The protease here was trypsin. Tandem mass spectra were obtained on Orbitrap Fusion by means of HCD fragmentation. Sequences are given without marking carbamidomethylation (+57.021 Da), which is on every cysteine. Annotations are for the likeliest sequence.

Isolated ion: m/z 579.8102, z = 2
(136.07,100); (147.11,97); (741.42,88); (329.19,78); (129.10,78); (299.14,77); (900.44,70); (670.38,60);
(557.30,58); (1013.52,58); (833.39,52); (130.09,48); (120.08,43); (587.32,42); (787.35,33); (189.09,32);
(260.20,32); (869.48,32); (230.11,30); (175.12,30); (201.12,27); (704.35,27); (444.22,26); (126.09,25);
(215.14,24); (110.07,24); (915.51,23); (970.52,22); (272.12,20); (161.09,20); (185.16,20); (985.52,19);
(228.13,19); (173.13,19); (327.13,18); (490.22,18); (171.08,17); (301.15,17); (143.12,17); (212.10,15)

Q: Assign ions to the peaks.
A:
175.12: y1 +R
329.19: y3 +GP
444.22: y4 +D
557.30: y5 +L
670.38: y6 +I
741.42: y7 +A
869.48: y8 +Q
970.52: y9 +T
189.09: b2 +TS
171.08: b2-H2O
272.12: b3-H2O
161.09: a2
301.15: int TQA

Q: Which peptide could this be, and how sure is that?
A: TSTQAILDGPR (confidence 0.99)

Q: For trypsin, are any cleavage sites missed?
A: None present.

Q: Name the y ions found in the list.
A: y1, y3, y4, y5, y6, y7, y8 and y9.